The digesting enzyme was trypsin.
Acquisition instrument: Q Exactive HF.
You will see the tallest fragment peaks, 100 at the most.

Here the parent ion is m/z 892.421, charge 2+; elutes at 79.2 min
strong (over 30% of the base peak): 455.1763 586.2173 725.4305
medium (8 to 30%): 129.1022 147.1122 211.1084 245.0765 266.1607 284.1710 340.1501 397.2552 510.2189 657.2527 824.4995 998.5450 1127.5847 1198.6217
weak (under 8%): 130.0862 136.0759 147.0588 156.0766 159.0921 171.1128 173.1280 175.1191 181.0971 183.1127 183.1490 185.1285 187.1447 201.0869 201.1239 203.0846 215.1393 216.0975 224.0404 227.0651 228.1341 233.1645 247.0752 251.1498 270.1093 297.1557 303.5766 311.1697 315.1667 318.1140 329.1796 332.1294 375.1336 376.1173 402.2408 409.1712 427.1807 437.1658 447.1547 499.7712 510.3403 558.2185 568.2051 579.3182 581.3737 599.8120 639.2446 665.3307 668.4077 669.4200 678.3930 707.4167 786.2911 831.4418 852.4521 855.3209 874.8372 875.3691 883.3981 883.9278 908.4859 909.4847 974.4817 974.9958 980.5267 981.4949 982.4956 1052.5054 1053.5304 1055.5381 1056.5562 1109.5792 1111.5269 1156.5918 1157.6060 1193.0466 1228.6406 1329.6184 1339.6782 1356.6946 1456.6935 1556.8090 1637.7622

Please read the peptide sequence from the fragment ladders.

Precursor m/z = 892.421, charge = 2+, neutral mass = 1782.827 Da.

y series (read from the C-terminus; start 19.018, water plus a proton):
y1 147.1122: +128.0944 = K
y2 284.1710: +137.0588 = H
y3 397.2552: +113.0842 = L/I
y4 510.3403: +113.0851 = L/I
y5 581.3737: +71.0334 = A
y6 668.4077: +87.0340 = S
y7 725.4305: +57.0228 = G
y8 824.4995: +99.0690 = V
y9 998.5450: +174.0455 = C(+71.04)
y10 1127.5847: +129.0397 = E
y11 1198.6217: +71.0370 = A
The last y ion falls 585.21 short of MH+, which corresponds to an unresolved gap

From a start of one proton (1.007), the b ions read from the N-terminal end:
b? 211.1084: +210.1011 = an unresolved gap
b? 340.1501: +129.0417 = E
b? 455.1763: +115.0262 = D
b? 586.2173: +131.0410 = M
b? 657.2527: +71.0354 = A
b? 786.2911: +129.0384 = E

These steps get as far as (210.1011 Da)EDMAEC[+71.0371]VGSALLHK, leaving the gaps open. L stands for leucine or isoleucine, which have the same mass.

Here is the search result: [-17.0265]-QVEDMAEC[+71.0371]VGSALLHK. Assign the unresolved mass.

[-17.0265]-QV accounts for the 210.1011 gap (calc. 210.100).
The whole peptide comes to 1782.828 Da, against 1782.827 measured.

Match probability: 0.99
Marked peaks:
y1-18: 129.10
y1-17: 130.09
y1: 147.11
a2: 183.11
int. AL: 185.13
int. AE: 201.09
int. MA: 203.08
b2: 211.11
int. GSA: 216.10
int. ED-18: 227.07
int. ED: 245.08
int. DM: 247.08
int. LH: 251.15
y2-18: 266.16
y2: 284.17
int. VGSA: 315.17
int. DMA: 318.11
int. GSAL: 329.18
int. MAE: 332.13
b3: 340.15
int. AEC[+71.0371]: 375.13
int. EDM: 376.12
y3: 397.26
a4: 427.18
b4-18: 437.17
int. EDMA: 447.15
b4: 455.18
y9^2+: 499.77
y4: 510.34
a5: 558.22
b5-18: 568.21
y5: 581.37
b5: 586.22
y11^2+: 599.81
b6-18: 639.24
b6: 657.25
y12^2+: 665.33
y6: 668.41
y7-18: 707.42
y7: 725.43
b7: 786.29
y8: 824.50
y9-18: 980.53
y9: 998.55
y10-18: 1109.58
y10: 1127.58
y11: 1198.62